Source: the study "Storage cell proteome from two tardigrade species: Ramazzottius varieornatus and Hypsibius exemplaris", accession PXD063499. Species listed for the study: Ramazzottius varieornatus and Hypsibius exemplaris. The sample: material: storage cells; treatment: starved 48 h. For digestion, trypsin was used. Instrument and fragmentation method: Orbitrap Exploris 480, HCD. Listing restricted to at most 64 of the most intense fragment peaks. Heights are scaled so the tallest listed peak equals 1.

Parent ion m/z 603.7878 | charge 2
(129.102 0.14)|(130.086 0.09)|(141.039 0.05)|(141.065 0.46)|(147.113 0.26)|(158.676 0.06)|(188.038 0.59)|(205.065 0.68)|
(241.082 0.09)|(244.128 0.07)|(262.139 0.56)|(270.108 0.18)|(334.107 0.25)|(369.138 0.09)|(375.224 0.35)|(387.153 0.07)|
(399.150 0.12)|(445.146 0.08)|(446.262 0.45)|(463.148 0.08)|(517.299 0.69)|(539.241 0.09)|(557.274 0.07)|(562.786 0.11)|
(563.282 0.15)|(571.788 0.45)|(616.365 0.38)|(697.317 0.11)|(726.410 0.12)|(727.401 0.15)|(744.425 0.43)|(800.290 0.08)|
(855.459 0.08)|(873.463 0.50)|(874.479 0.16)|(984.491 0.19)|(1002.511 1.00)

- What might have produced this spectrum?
  GM[Oxidation]EEQVAALDK
Assignment confidence: 99%
Runners-up: none

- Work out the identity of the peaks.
  y1 147.11, y2 262.14, y3 375.22, y4 446.26, y5 517.30, y6 616.37, y7 744.43, y8 873.46, y9 1002.51, b2 205.07, b3 334.11, b4 463.15, y1-H2O 129.10, y1-NH3 130.09, y2-H2O 244.13, y7-H2O 726.41, y7-NH3 727.40, y8-H2O 855.46, y9-H2O 984.49, b2-CH4SO 141.07, b3-CH4SO 270.11, b4-CH4SO 399.15, b7-CH4SO 697.32, prec-CH4SO++ 571.79, int(EEQ-H2O) 369.14, int(EEQ) 387.15

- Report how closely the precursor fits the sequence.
  The expected m/z is 603.7872, making the error +1.0 ppm.

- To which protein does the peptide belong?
  K Homology domain-containing protein (RvY_11033-1, A0A1D1VJ67, Ramazzottius varieornatus), residues 1026 to 1036.

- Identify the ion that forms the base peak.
  That's y9 at m/z 1002.511, in other words the last 9 residues (EEQVAALDK), charge 1+.

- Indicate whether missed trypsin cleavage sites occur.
  No missed cleavages.